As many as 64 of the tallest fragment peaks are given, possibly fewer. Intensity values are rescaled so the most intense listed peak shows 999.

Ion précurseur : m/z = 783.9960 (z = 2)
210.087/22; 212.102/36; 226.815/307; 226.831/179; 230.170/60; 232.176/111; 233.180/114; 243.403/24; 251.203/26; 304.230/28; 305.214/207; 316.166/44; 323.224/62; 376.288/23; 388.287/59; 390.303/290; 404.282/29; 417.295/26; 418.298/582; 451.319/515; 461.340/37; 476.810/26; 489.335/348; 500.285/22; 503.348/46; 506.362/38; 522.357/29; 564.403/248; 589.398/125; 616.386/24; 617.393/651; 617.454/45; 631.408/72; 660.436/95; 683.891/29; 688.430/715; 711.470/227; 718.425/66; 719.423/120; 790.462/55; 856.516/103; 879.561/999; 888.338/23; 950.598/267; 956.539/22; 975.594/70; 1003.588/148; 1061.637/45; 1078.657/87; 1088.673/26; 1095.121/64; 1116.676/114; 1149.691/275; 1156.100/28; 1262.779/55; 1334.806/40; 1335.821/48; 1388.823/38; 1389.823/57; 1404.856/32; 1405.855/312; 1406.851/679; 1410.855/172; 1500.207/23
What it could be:
1. (+304.21)-IAQAPAFLK(+304.21), high
Modified residues: a TMTpro tag on the N-terminus and a TMTpro tag on K9 | Chemical formula: C62[13C]14H125N13[15N]4O17 | Mass error: -1.0 ppm | Share of listed intensity explained: 66% | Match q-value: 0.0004 | Observed mass: 1565.977 Da | Stretches of unproven order: P5-A6
Fragment annotation:
210.087/22 = ?; 212.102/36 = ?; 226.815/307 = ?; 226.831/179 = ?; 230.170/60 = ?; 232.176/111 = ?; 233.180/114 = ?; 243.403/24 = ?; 251.203/26 = ?; 304.230/28 = ?; 305.214/207 = whole tag; 316.166/44 = PAF internal; 323.224/62 = ?; 376.288/23 = ?; 388.287/59 = ?; 390.303/290 = a1; 404.282/29 = ?; 417.295/26 = ?; 418.298/582 = b1; 451.319/515 = y1; 461.340/37 = a2; 476.810/26 = ?; 489.335/348 = b2; 500.285/22 = ?; 503.348/46 = ?; 506.362/38 = ?; 522.357/29 = ?; 564.403/248 = y2; 589.398/125 = a3; 616.386/24 = ?; 617.393/651 = b3; 617.454/45 = ?; 631.408/72 = ?; 660.436/95 = a4; 683.891/29 = ?; 688.430/715 = b4; 711.470/227 = y3; 718.425/66 = ?; 719.423/120 = ?; 790.462/55 = ?; 856.516/103 = b6; 879.561/999 = y5; 888.338/23 = ?; 950.598/267 = y6; 956.539/22 = ?; 975.594/70 = a7; 1003.588/148 = b7; 1061.637/45 = y7-NH3; 1078.657/87 = y7; 1088.673/26 = a8; 1095.121/64 = ?; 1116.676/114 = b8; 1149.691/275 = y8; 1156.100/28 = ?; 1262.779/55 = ?; 1334.806/40 = ?; 1335.821/48 = ?; 1388.823/38 = ?; 1389.823/57 = ?; 1404.856/32 = ?; 1405.855/312 = ?; 1406.851/679 = ?; 1410.855/172 = ?; 1500.207/23 = ?

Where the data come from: Proteolysis: trypsin. The instrument in this experiment was Orbitrap Fusion Lumos.